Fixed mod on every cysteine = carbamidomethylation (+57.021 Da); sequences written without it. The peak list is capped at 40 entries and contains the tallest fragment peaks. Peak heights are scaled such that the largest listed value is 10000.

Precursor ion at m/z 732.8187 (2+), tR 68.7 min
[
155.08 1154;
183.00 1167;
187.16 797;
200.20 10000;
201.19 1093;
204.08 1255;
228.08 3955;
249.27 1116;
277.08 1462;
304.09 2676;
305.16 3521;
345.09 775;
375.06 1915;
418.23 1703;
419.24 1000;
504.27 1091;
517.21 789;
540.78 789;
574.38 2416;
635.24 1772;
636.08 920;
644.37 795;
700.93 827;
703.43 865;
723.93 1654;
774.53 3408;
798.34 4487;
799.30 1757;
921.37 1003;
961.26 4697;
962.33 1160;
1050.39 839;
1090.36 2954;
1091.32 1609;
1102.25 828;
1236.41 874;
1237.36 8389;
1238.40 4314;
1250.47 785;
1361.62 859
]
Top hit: NIFEYYSEDER
Probability: 0.99
PTMs: none; Elemental formula: C65H89N15O24; Mass error: +1.6 ppm; Cleavages seen: 6 of 10; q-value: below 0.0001; From protein: glutamine synthetase (glnA, D6GSB7); Position in protein: 480-490; Organism: Filifactor alocis; Residues the ladder does not order: N1-I2, S7-D9, E10-R11
Ions assigned: 200.20: a2, 228.08: b2, 304.09: y2, 375.06: b3, 504.27: b4, 635.24: y5, 636.08: y5 M+1, 723.93: p-H2O 2+, 798.34: y6, 799.30: y6 M+1, 961.26: y7, 962.33: y7 M+1, 1090.36: y8, 1091.32: y8 M+1, 1237.36: y9, 1238.40: y9 M+1

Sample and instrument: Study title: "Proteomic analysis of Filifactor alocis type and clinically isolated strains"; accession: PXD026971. The sample comes from Filifactor alocis. Sample details: material: cells; medium: fastidious anaerobe agar; time: 3 days; extract: tryptic digest (PreOmics iST). The peptides come from proteins digested with trypsin. Tandem mass spectra were obtained on Orbitrap Fusion by means of HCD fragmentation. Low-resolution MS/MS; allow 0.5 m/z on fragment masses.